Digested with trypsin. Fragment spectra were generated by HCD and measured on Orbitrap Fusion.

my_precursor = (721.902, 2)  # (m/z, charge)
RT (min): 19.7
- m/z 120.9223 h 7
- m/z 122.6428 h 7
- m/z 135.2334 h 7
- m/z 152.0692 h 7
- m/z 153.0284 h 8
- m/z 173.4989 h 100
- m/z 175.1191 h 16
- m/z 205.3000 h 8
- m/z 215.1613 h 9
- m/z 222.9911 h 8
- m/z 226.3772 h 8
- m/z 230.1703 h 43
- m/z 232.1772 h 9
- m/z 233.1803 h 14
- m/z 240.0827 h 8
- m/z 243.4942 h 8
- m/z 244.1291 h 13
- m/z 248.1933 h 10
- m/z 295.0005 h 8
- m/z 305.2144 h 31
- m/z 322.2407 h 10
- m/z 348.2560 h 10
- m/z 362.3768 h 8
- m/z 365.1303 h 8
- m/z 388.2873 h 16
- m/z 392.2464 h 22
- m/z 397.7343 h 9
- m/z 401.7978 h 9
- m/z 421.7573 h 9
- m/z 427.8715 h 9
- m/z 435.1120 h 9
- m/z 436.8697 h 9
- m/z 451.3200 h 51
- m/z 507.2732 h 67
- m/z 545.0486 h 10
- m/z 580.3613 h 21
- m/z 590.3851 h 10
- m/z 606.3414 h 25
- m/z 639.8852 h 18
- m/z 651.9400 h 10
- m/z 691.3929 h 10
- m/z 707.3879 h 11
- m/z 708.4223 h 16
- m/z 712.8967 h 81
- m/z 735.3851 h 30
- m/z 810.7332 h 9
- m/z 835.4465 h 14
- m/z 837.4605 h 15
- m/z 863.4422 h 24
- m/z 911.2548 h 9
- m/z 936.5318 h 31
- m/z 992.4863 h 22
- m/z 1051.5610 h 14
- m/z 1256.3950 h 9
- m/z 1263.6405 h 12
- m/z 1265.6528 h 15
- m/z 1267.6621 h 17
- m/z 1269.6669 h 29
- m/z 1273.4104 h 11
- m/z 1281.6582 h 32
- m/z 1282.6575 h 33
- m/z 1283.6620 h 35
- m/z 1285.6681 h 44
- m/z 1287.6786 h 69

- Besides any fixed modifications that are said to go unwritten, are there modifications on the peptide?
  Yes, namely a TMTpro tag on the N-terminus and a TMTpro tag on K7.

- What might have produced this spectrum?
  [TMTpro]-SDVEQEK[TMTpro]
Confidence: almost certain

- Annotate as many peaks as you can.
  712.8967: prec-H2O++
507.2732: b2
451.3200: y1
305.2144: intact tag
936.5318: y5
735.3851: b4
606.3414: b3
863.4422: b5
392.2464: b1
992.4863: b6
580.3613: y2
708.4223: y3
837.4605: y4
835.4465: a5
1051.5610: y6
707.3879: a4
691.3929: y3-NH3

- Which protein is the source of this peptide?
  EH domain binding protein 1 (Ehbp1, F1LVX2), residues 729 to 735; number of other genes with the same peptide: 1.

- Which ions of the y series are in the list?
  y1, y2, y3, y4, y5 and y6.

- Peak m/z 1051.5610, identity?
  Ion: y6. m/z: 1051.5610. Corresponds to the last 6 residues (DVEQEK), charge 1+.